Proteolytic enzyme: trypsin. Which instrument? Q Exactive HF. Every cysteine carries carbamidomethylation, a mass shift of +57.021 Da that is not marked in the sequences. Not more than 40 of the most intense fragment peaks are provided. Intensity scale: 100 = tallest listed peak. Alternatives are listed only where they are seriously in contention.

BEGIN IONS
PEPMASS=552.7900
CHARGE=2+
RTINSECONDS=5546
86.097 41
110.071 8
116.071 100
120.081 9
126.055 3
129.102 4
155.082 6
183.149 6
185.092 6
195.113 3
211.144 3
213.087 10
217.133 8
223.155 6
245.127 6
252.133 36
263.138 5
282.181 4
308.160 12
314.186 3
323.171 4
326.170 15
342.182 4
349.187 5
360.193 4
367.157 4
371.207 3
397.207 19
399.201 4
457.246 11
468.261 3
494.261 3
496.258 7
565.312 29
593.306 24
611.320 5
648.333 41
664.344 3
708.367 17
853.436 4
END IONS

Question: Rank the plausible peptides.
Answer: DPIAPPGPPFP
Conf.: 99%
Alternative assignments: -

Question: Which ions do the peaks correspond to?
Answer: 116.071 y1, 263.138 y2, 360.193 y3, 457.246 y4, 611.320 y6, 708.367 y7, 213.087 b2, 326.170 b3, 397.207 b4, 494.261 b5, 648.333 b7, 245.127 y2-H2O, 342.182 y3-H2O, 308.160 b3-H2O, 185.092 a2, 155.082 internal-PG, 183.149 internal-PI-CO, 195.113 internal-PP, 211.144 internal-PI, 252.133 internal-PPG, 282.181 internal-PIA, 323.171 internal-APPG, 349.187 internal-PPGP, 399.201 internal-GPPF, 496.258 internal-PGPPF, 593.306 internal-PPGPPF, 86.097 immonium L/I, 120.081 immonium F

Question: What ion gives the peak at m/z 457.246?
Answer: The peak at m/z 457.246 comes from y4, that is, the last 4 residues (PPFP), charge 1+.

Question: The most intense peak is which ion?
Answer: The peak at m/z 116.071 is assigned to y1, which represents the last residue (P), charge 1+.